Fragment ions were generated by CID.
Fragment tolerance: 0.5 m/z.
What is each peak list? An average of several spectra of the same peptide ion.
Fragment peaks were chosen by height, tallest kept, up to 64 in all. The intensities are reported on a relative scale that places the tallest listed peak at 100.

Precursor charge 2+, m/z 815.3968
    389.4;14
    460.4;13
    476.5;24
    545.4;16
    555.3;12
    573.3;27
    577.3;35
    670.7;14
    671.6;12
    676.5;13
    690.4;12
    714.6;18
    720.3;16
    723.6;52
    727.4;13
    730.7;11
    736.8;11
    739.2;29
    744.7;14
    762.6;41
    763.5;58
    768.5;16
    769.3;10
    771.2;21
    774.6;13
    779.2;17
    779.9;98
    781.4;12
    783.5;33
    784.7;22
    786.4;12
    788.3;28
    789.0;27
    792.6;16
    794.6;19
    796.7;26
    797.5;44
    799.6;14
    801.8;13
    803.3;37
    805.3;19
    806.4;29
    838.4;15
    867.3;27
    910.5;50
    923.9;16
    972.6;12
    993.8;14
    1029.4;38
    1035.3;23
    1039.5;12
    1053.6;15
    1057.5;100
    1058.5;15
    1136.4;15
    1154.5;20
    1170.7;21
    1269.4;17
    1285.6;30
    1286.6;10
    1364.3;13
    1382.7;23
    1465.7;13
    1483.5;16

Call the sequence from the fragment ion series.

Precursor neutral mass is 1628.779 Da (m/z 815.3968, charge state 2+).

The y-ion series, read from the C-terminus, with a start of 19.018 (water plus a proton):
y ion 476.5: +457.5 = a gap, not read here
y ion 577.3: +100.8 = T
y ion 676.5: +99.2 = V
y ion 763.5: +87.0 = S
y ion 910.5: +147.0 = a gap consistent with F, or M(+15.99)
y ion 1057.5: +147.0 = F
y ion 1170.7: +113.2 = L/I
y ion 1285.6: +114.9 = D
The whole peptide (MH+) lies 344.2 above the last y ion, matching a gap, not read here

Reading from the N-terminal end, the b series starts at a proton (1.007):
b ion 460.4: +459.4 = a gap, not read here
b ion 573.3: +112.9 = L/I
b ion 720.3: +147.0 = F
b ion 867.3: +147.0 = a gap consistent with F, or M(+15.99)
b ion 1053.6: +186.3 = possibly W, or A + D, or E + G, or S + V (order not shown)
b ion 1154.5: +100.9 = T
b ion 1269.4: +114.9 = D
b ion 1382.7: +113.3 = L/I
Remaining mass between the last b ion and MH+ - H2O: 229.1 = possibly D + N, or K/Q + T (order not shown)

The steps fix [344.2 Da]DLF[147.0 Da]SVTDL[229.1 Da], where a mass stands for residues that they leave open. L is written for L/I.

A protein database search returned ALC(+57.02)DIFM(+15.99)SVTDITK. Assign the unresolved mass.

- ALC(+57.02): calculated 344.152, observed 344.2
- M(+15.99): calculated 147.035, observed 147.0
- TK: calculated 229.143, observed 229.1
The peptide's calculated mass is 1628.779 Da.

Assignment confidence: secure, 99%
Fragment assignments:
460.4 b4
476.5 y4
545.4 a5
555.3 b5-H2O
573.3 b5
577.3 y5
676.5 y6
720.3 b6
723.6 y12++
763.5 y7
779.9 y13++
806.4 prec-H2O++
867.3 b7
910.5 y8
1039.5 y9-H2O
1053.6 b9
1057.5 y9
1058.5 y9 M+1
1136.4 b10-H2O
1154.5 b10
1170.7 y10
1269.4 b11
1285.6 y11
1286.6 y11 M+1
1382.7 b12
1465.7 b13-H2O